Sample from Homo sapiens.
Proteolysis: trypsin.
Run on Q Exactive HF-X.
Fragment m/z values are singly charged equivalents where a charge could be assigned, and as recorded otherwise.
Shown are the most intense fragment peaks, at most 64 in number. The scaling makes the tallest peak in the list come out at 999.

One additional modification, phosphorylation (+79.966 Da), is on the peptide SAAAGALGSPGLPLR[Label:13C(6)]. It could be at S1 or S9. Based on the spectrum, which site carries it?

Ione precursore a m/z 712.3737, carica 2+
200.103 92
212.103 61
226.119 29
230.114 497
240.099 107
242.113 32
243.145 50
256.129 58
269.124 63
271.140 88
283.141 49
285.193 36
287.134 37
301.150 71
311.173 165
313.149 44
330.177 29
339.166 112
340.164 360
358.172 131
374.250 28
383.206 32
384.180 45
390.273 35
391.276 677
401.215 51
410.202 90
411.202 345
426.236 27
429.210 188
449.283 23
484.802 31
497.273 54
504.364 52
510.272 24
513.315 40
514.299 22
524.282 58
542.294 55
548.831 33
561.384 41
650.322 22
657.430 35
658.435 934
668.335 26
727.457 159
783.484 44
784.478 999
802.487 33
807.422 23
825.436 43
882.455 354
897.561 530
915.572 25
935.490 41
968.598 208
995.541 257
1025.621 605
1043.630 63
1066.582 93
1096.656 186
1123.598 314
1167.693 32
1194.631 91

S9 fits b_3 at 230.114, y_8 at 882.455 and y_11 at 1123.598; the alternative, S1, fails to. Site assignment: S9 (SAAAGALGS[Phospho]PGLPLR[Label:13C(6)]).

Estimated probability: 0.99
Annotated peaks:
200.103 internal AAG
212.103 b_3-H2O
230.114 b_3
271.140 internal AAAG
283.141 b_4-H2O
301.150 b_4
330.177 a_5
340.164 b_5-H2O
358.172 b_5
374.250 y_3-NH3
391.276 y_3
401.215 a_6
411.202 b_6-H2O
429.210 b_6
449.283 y_9-H3PO4(2+)
484.802 y_10-H3PO4(2+)
504.364 y_4
513.315 y_11-H3PO4(2+)
514.299 a_7
524.282 b_7-H2O
542.294 b_7
548.831 y_12-H3PO4(2+)
561.384 y_5
658.435 y_6
668.335 b_9-H3PO4
727.457 y_7-H3PO4
784.478 y_8-H3PO4
807.422 y_7-H2O
825.436 y_7
882.455 y_8
897.561 y_9-H3PO4
935.490 b_12-H3PO4
968.598 y_10-H3PO4
995.541 y_9
1025.621 y_11-H3PO4
1066.582 y_10
1096.656 y_12-H3PO4
1123.598 y_11
1167.693 y_13-H3PO4
1194.631 y_12